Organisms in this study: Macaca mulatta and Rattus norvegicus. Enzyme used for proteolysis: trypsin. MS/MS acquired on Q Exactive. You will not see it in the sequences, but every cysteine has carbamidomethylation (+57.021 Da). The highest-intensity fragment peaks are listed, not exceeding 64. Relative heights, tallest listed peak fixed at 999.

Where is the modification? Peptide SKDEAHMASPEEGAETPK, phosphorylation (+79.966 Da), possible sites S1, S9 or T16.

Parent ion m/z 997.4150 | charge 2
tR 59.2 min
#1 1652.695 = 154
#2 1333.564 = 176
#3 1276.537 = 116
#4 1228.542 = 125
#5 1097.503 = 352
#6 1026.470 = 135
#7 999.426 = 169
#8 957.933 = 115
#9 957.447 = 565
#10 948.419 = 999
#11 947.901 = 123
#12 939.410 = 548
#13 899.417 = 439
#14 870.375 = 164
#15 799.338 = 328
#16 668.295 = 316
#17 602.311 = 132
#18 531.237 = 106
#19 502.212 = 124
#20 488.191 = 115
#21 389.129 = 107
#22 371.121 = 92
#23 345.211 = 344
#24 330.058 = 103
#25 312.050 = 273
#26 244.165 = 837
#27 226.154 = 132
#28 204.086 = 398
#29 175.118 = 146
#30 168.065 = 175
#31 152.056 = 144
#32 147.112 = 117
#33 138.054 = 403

Take y3 at 345.211, y6 at 602.311 and y9 at 957.447: this evidence fits S9 and not T16. Judged by b6 at 668.295, b7 at 799.338 and b8 at 870.375, the fit is to S9 and not to S1. The modification is located at S9, i.e. SKDEAHMAS[Phospho]PEEGAETPK.

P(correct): 99%
Peak annotations: 948.419 = p-H3PO4^2, 244.165 = y2, 957.447 = y9, 1097.503 = y11-H3PO4, 345.211 = y3, 799.338 = b7, 668.295 = b6, 870.375 = b8, 1026.470 = y10-H3PO4, 226.154 = y2-H2O, 602.311 = y6, 1228.542 = y12-H3PO4, 147.112 = y1, 531.237 = b5